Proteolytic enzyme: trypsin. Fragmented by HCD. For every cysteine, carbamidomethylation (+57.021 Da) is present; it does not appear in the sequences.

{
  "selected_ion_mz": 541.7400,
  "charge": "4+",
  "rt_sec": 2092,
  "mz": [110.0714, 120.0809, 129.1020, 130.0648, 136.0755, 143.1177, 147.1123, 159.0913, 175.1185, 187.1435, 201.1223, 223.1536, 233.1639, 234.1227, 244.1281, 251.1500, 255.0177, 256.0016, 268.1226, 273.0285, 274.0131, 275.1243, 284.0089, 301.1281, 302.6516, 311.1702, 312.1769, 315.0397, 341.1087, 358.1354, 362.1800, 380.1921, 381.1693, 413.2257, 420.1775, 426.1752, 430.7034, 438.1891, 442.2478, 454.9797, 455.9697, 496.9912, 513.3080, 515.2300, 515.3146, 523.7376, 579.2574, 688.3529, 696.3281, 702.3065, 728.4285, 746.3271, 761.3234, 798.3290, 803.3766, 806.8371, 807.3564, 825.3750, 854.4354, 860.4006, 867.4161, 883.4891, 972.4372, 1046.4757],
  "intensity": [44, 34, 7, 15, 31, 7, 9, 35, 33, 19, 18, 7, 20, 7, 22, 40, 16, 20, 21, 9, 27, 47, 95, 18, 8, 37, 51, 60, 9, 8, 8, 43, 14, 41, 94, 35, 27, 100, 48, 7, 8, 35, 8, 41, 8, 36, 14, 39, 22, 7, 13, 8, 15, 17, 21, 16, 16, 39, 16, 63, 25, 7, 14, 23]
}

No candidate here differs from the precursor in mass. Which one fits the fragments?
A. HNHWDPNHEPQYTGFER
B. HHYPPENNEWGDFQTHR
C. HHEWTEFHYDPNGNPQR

B - HHYPPENNEWGDFQTHR. Tally of matched b and y ions: 2 for A, 15 for B and 2 for C.

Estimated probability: 0.99
Annotation:
110.0714,imm. H
120.0809,imm. F
136.0755,imm. Y
159.0913,imm. W
175.1185,y1
268.1226,b4²⁺
275.1243,b2
301.1281,int(HY)
312.1769,y2
358.1354,int(ENN)
381.1693,b6²⁺
413.2257,y3
420.1775,b3-H2O
430.7034,y7²⁺
438.1891,b3
515.2300,y8-NH3²⁺
523.7376,y8²⁺
579.2574,y9-H2O²⁺
688.3529,y5
702.3065,y11²⁺
761.3234,b6
803.3766,y6
806.8371,y13-NH3²⁺
860.4006,y7
1046.4757,y8